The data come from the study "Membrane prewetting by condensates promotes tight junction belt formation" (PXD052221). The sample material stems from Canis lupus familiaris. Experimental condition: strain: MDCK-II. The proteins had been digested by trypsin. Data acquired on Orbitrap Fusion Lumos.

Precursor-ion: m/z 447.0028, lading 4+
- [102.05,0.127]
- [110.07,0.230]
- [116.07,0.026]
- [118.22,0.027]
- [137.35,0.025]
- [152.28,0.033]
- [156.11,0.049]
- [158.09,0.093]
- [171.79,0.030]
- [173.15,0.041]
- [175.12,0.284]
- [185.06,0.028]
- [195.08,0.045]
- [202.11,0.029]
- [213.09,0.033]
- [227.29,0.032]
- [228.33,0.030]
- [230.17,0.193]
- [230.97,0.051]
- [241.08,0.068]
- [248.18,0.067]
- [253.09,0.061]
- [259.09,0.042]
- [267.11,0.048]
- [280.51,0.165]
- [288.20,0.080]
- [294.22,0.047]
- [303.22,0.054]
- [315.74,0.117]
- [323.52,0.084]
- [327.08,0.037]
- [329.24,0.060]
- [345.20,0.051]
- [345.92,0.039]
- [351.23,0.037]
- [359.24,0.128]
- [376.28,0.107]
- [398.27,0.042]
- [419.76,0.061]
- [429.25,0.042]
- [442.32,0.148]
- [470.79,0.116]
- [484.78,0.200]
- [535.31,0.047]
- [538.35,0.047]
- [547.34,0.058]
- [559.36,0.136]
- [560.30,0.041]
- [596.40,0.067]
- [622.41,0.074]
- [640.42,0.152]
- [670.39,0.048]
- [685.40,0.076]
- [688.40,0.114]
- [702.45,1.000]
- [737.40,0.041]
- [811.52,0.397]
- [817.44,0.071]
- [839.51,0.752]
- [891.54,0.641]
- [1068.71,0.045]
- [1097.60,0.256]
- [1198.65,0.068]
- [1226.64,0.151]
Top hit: (tmt)-K(tmt)N(deam)HEEEISALR [99%]
Modified residues: a TMT 6/10/11-plex tag on the N-terminus, a TMT 6/10/11-plex tag on K1 and deamidation on N2
Formula: C71[13C]8H131N19[15N]2O25
Monoisotopic mass: 1783.9834 Da
Mass error: -0.7 ppm
Backbone bonds with an ion: 9 of 10
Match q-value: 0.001
Protein: Keratin, type I cytoskeletal 19 (KRT14, A0A8I3NXE8)
Position in protein: 310-320
Order taken from the database: I7-S8
Peaks accounted for:
immonium E: 102.05
immonium H: 110.07
y1-NH3: 158.09
y1: 175.12
intact tag: 230.17
int EE-H2O: 241.08
int N(deam)H: 253.09
int EE: 259.09
int HE: 267.11
b3+++: 280.51
y2: 288.20
b1++: 294.22
b4+++: 323.52
y3: 359.24
y4-NH3: 429.25
b4++: 484.78
y5: 559.36
y6-H2O: 670.39
y6: 688.40
b2: 702.45
a3: 811.52
y7: 817.44
b3: 839.51
b5: 1097.60
a6: 1198.65
b6: 1226.64